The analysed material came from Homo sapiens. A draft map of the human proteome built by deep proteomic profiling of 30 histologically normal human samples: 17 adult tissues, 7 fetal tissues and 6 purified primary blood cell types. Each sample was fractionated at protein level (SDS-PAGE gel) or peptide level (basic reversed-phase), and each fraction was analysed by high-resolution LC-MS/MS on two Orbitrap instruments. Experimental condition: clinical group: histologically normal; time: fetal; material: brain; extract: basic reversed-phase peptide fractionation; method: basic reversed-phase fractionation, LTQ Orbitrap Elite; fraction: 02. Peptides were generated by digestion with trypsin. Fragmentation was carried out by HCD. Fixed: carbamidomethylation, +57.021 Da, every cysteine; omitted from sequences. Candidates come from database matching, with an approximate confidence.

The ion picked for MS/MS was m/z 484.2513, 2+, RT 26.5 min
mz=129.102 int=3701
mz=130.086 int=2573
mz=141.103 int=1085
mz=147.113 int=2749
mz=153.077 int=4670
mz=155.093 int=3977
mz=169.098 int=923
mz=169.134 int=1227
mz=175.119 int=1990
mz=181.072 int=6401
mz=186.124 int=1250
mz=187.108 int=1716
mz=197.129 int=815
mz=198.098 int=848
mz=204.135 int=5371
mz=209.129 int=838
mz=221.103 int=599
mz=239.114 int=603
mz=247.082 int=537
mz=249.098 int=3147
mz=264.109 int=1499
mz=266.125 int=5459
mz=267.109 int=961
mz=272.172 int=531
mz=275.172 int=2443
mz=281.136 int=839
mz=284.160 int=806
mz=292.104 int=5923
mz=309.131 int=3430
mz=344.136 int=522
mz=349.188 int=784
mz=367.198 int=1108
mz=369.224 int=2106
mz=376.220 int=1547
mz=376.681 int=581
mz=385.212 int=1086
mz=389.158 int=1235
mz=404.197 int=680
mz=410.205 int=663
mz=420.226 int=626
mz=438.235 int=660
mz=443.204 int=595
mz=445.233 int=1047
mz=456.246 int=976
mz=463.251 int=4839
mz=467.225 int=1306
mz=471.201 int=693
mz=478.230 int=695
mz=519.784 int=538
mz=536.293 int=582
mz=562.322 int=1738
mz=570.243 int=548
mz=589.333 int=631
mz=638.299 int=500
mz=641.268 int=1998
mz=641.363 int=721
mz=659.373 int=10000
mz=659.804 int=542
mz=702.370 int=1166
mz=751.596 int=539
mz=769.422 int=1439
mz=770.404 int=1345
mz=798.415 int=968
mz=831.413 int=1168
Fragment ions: y1 = 147.113; y2 = 204.135; y3 = 275.172; y4 = 376.220; y5 = 463.251; y6 = 562.322; y7 = 659.373; b1 = 181.072; b2 = 309.131; y1-H2O = 129.102; y1-NH3 = 130.086; y2-H2O = 186.124; y2-NH3 = 187.108; y7-H2O = 641.363; y8-H2O = 769.422; y8-NH3 = 770.404; y8-H2O²⁺ = 385.212; b2-NH3 = 292.104; b3-NH3 = 389.158; a1 = 153.077; a2 = 281.136; internal PV-CO = 169.134; internal PV = 197.129; internal PVS = 284.160; internal PVSTA = 456.246
Proposed peptide: [Carbamyl]-HQPVSTAGK
P(correct): 99%
PTMs: carbamylation on the N-terminus
Monoisotopic mass: 966.4883 Da
Error: -0.3 ppm
Share of listed intensity explained: 61%
Source protein: Ankyrin-2 (ANK2, Q01484)
Protein positions: 1948-1956
Organism: Homo sapiens